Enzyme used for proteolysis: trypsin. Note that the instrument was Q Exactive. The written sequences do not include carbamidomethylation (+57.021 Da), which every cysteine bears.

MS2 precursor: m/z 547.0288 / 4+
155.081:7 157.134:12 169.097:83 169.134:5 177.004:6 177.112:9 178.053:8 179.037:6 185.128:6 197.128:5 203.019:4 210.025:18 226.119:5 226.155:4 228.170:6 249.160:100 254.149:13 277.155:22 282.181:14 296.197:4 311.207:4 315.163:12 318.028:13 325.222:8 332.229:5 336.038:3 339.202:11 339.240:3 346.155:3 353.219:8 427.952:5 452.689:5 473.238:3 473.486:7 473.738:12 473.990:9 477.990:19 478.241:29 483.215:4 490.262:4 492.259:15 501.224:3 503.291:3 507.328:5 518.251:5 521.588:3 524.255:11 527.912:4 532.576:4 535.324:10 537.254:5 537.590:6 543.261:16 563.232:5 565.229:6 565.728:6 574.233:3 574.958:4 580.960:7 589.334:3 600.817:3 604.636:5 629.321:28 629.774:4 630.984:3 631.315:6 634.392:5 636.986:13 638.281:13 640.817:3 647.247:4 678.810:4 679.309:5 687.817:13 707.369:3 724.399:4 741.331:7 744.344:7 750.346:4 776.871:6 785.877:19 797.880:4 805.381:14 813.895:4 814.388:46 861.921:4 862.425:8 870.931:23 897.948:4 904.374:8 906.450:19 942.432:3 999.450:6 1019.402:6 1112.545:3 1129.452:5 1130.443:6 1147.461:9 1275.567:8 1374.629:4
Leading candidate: YLPAIGPVVKQDCN(deam)HCGKK
Probability: 0.99
Not ruled out: n/a
Modified residues: deamidation on N14
Molecular formula: C95H153N27O28S2
Theoretical neutral mass: 2184.0820 Da
Mass error: +1.9 ppm
Neutral mass: 2184.086 Da
Order taken from the database: Y1-L2, P7-V8, G17-K19
Fragment matches: 155.081 int(GP), 157.134 int(AI-CO), 169.097 int(PA), 169.134 int(PV-CO), 185.128 int(AI), 197.128 int(PV), 228.170 int(VK), 249.160 a2, 254.149 int(GPV), 277.155 b2, 282.181 int(LPA), 296.197 int(PVV), 315.163 y5²⁺, 332.229 y3, 339.202 int(PAIG), 346.155 int(CGK), 353.219 int(GPVV), 452.689 y7²⁺, 477.990 y17⁴⁺, 478.241 y17⁴⁺+i, 483.215 int(HCGK), 492.259 y4, 524.255 y13³⁺, 535.324 int(PAIGPV), 543.261 y14³⁺, 565.229 y9-H2O²⁺, 565.728 y9-NH3²⁺, 574.233 y9²⁺, 580.960 y15³⁺, 604.636 y16³⁺, 629.321 y5, 629.774 y10-NH3²⁺, 636.986 y17³⁺, 638.281 y10²⁺, 678.810 y11-H2O²⁺, 679.309 y11-NH3²⁺, 687.817 y11²⁺, 744.344 y6, 776.871 y13-H2O²⁺, 785.877 y13²⁺, 805.381 y14-H2O²⁺, 814.388 y14²⁺, 861.921 y15-H2O²⁺, 862.425 y15-NH3²⁺, 870.931 y15²⁺, 904.374 y7, 906.450 y16²⁺, 1019.402 y8, 1129.452 y9-H2O, 1130.443 y9-NH3, 1147.461 y9, 1275.567 y10, 1374.629 y11